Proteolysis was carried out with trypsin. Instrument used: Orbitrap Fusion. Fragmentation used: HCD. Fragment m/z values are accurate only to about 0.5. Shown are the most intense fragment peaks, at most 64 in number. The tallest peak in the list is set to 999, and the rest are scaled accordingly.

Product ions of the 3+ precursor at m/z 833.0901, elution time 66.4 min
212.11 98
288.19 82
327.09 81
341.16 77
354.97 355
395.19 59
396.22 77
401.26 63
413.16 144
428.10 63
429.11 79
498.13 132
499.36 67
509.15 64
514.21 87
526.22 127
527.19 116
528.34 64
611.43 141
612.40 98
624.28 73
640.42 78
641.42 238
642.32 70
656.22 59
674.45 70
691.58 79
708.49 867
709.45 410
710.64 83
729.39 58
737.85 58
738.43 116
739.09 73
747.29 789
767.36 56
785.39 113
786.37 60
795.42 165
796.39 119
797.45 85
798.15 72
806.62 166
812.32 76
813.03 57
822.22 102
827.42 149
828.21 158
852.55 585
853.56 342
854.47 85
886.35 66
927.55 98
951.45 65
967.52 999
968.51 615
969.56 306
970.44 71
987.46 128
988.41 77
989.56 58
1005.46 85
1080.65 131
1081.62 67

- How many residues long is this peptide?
  24 residues.

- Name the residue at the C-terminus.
  Arginine (R).

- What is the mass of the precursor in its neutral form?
  Taking the proton mass 1.00728 off the m/z and then multiplying by 3 gives 2496.248 Da.

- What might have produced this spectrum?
  #1 WSATVEETTPGGSNIDGSPPLLIR 99%

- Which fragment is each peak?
  288.19: y2
401.26: y3
611.43: y5
708.49: y6
354.97: y6++
795.42: y7
852.55: y8
967.52: y9
1080.65: y10
641.42: y12++
747.29: y15++
674.45: b6
1005.46: b9
327.09: b3-H2O
428.10: b4-H2O
656.22: b6-H2O
785.39: b7-H2O
987.46: b9-H2O
827.42: precursor-H2O+++
786.37: b7-H2O M+1
853.56: y8 M+1
968.51: y9 M+1
988.41: b9-H2O M+1
1081.62: y10 M+1

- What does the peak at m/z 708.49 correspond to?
  m/z 708.49 is identified as y6, representing the last 6 residues (PPLLIR), charge 1+.

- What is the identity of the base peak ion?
  Assignment for m/z 967.52: y9, i.e. the last 9 residues (DGSPPLLIR), charge 1+.

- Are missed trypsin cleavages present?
  Missed sites: 0.

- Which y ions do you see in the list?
  y2, y3, y5, y6, y7, y8, y9, y10, y12 and y15.